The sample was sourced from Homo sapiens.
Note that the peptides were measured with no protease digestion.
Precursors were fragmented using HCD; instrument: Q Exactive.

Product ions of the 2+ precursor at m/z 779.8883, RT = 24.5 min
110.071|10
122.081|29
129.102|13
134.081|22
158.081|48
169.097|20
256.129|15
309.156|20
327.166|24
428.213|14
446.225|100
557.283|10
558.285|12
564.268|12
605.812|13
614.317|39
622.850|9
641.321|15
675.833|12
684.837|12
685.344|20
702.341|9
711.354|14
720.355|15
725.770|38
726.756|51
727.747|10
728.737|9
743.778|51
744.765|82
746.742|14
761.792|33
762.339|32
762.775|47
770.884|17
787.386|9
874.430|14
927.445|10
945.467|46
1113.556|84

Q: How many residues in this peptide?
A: 17 residues long.

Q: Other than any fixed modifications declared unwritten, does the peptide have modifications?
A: None.

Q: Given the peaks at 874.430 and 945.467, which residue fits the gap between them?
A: Measured gap 71.037 versus residue mass 71.037: a match to alanine (A).

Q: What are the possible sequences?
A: DKADKASASAPAPASAT
Chance of being right: 0.95
Competing matches: none close

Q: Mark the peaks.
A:
446.225 → y5+
614.317 → y7+
685.344 → y8+
558.285 → b5+
787.386 → b8+
874.430 → b9+
945.467 → b10+
1113.556 → b12+
557.283 → b12++
605.812 → b13++
641.321 → b14++
684.837 → b15++
720.355 → b16++
428.213 → y5-H2O+
927.445 → b10-H2O+
675.833 → b15-H2O++
711.354 → b16-H2O++
770.884 → precursor-H2O++
169.097 → int(AP)
256.129 → int(SAP)
327.166 → int(ASAP)

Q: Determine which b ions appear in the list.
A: b5, b8, b9, b10, b12, b13, b14, b15 and b16.

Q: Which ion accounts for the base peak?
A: The peak at m/z 446.225 is the ion y5+, which here means the last 5 residues (PASAT), charge 1+.

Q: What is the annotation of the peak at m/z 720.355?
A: At m/z 720.355 the ion is b16++, which denotes the first 16 residues (DKADKASASAPAPASA), charge 2+.

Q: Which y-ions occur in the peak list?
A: y5, y7 and y8.